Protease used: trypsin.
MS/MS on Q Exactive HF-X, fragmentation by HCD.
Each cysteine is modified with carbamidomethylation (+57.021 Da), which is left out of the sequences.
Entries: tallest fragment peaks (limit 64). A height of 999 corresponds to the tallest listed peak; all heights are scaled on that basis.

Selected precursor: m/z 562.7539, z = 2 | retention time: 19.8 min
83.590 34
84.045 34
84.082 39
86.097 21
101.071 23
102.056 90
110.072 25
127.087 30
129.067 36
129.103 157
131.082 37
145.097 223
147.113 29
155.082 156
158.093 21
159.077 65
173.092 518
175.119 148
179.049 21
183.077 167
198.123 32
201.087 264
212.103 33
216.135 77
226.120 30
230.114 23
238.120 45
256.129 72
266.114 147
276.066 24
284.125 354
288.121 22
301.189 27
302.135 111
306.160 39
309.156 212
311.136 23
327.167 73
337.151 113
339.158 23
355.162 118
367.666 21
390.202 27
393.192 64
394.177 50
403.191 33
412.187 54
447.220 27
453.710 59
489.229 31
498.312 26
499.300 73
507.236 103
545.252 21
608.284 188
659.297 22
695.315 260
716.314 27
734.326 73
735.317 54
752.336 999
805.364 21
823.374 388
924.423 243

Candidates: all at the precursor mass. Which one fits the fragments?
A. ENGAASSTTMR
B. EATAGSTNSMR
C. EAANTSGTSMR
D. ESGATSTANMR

Final answer: B, EATAGSTNSMR. The counts of b and y ions that match are 2 for A, 12 for B, 5 for C and 2 for D.

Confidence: 0.99
Matched peaks: 752.34 -> y7 | 173.09 -> a2 | 823.37 -> y8 | 284.13 -> b3-18 | 201.09 -> b2 | 695.32 -> y6 | 924.42 -> y9 | 608.28 -> y5 | 183.08 -> b2-18 | 175.12 -> y1 | 355.16 -> b4-18 | 302.14 -> b3 | 507.24 -> y4 | 102.06 -> a1 | 734.33 -> y7-18 | 393.19 -> y3 | 453.71 -> y9-18^2 | 412.19 -> y8^2 | 735.32 -> y7-17 | 306.16 -> y2 | 129.07 -> int(AG) | 84.05 -> E-18 immonium | 212.10 -> int(TAG-18) | 489.23 -> y4-18 | 339.16 -> y6-18^2 | 230.11 -> int(TAG) | 101.07 -> int(AG-28) | 367.67 -> y7-18^2 | 158.09 -> y1-17 | 805.36 -> y8-18